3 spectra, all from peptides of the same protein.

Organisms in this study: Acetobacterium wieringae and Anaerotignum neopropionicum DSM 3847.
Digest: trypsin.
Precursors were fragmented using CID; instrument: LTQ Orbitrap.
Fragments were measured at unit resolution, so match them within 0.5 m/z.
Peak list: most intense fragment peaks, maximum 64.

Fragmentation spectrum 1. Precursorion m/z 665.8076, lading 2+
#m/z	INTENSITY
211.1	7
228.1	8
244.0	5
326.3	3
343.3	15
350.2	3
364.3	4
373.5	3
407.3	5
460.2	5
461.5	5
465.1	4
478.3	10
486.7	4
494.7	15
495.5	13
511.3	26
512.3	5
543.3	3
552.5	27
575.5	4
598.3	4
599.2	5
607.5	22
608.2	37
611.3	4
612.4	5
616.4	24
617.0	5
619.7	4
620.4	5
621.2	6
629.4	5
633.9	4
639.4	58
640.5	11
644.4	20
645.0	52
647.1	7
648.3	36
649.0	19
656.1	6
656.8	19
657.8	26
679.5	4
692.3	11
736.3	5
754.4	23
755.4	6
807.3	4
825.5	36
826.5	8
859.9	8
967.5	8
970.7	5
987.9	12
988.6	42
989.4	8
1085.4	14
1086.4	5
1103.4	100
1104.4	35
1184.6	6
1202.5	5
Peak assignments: {"y9": 1103.4, "y5": 639.4, "y8": 988.6, "y7": 825.5, "y9 13C": 1104.4, "y9++": 552.5, "y4": 511.3, "y10++": 616.4, "y6": 754.4, "y10-H2O++": 607.5, "precursor-H2O++": 656.8, "b3": 343.3, "y8++": 494.7, "b6": 692.3, "y5 13C": 640.5, "a4": 478.3, "y7 13C": 826.5, "b8": 967.5, "b2": 228.1, "y8 13C": 989.4, "b2-NH3": 211.1, "b10": 1184.6, "y6 13C": 755.4, "y6-H2O": 736.3, "y4 13C": 512.3, "y3": 364.3, "b3-NH3": 326.3}
Best hit: VQDYADKFGC[+57.0215]K, probability 0.99

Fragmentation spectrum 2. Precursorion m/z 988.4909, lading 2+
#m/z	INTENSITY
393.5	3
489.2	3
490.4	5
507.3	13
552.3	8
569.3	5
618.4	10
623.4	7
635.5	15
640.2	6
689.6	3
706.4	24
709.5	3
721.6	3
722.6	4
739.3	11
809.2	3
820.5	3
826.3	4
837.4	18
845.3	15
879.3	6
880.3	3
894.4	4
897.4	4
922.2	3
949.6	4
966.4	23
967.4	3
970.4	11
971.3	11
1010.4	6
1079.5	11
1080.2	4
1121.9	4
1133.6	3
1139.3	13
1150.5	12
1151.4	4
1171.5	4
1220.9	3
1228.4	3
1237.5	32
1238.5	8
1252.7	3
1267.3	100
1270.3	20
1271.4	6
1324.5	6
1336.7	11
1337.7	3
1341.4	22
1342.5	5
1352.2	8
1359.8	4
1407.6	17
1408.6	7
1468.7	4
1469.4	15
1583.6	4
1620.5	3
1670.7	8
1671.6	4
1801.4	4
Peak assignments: {"y11": 1237.5, "y6": 706.4, "y8": 966.4, "b15": 1341.4, "y7": 837.4, "y13": 1407.6, "b16": 1469.4, "y5": 635.5, "b13": 1139.3, "y4": 507.3, "y10": 1150.5, "y9": 1079.5, "b9": 739.3, "y12": 1336.7, "b7-NH3": 552.3, "b18": 1670.7, "y11 13C": 1238.5, "b8-NH3": 623.4, "y13 13C": 1408.6, "b11-H2O": 879.3, "b12": 1010.4, "b15-NH3": 1324.5, "b8": 640.2, "b7": 569.3, "b15 13C": 1342.5, "b10": 826.3, "b11": 897.4, "b18 13C": 1671.6, "y10 13C": 1151.4, "b17": 1583.6, "y8 13C": 967.4, "y16": 1620.5, "y12 13C": 1337.7, "y10-NH3": 1133.6, "b14-H2O": 1252.7, "y4-H2O": 489.2}
Best hit: AVNAGGVAVSALEMAQNSMR, probability 0.99

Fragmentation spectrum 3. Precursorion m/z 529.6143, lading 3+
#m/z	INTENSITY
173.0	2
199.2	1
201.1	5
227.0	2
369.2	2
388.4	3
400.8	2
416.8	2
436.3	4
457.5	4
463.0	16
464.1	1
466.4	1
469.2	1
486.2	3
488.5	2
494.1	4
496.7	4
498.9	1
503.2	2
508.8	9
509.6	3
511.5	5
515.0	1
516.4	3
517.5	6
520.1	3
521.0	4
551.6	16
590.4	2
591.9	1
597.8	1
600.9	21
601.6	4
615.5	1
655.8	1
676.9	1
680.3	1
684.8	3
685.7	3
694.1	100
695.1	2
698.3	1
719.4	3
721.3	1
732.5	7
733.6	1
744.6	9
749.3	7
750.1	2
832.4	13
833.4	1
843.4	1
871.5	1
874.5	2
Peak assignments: {"y12++": 694.1, "y10++": 551.6, "y12+++": 463.0, "y13++": 744.6, "b2": 201.1, "y9++": 494.1, "y8++": 436.3, "b4": 486.2, "y4": 516.4, "y3": 388.4, "y7++": 400.8}
Best hit: VTWVDDAGKVQVNR, probability 0.99

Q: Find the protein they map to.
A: Glutamate dehydrogenase (gdh, A0A136WBS5, Anaerotignum neopropionicum).

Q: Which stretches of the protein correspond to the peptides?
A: VTWVDDAGKVQVNR (63-76), VQDYADKFGCK (293-303), AVNAGGVAVSALEMAQNSMR (371-390).

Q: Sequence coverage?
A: 45 out of 448 residues (10%).